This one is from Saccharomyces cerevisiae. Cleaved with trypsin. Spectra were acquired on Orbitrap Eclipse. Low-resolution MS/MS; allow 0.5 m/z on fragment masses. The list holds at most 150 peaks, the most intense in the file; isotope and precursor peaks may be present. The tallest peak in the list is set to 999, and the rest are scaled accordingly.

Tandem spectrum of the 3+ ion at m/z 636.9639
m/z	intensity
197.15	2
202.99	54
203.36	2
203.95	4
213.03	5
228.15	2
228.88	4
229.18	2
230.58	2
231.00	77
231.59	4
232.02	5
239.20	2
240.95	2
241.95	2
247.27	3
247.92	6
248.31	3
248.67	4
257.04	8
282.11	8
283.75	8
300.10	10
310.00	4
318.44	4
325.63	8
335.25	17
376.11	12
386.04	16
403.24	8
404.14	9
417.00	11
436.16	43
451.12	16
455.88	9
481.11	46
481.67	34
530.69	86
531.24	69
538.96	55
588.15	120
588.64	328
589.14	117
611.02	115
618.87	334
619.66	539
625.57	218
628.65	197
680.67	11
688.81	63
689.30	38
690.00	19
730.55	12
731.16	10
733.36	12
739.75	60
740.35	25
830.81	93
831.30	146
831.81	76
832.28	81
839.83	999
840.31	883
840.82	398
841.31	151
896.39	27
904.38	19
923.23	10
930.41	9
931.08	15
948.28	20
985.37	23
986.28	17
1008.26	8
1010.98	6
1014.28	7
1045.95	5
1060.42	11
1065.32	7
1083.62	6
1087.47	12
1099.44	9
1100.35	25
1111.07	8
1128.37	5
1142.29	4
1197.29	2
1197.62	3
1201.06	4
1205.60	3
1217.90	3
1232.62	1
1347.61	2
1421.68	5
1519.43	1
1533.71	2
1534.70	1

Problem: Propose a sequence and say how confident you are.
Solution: TESNTSNDVKQESINDK
Certainty: 0.99

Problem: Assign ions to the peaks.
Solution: 202.99 a2, 231.00 b2, 481.11 y8++, 530.69 y9++, 538.96 b10++, 588.64 y10++, 688.81 y12++, 739.75 y13++, 830.81 y15-H2O++, 839.83 y15++, 948.28 b9

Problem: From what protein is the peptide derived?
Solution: Transcription initiation factor IIE subunit alpha (TFA1, P36100), residues 425 to 441.

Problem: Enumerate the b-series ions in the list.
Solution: b2, b9 and b10.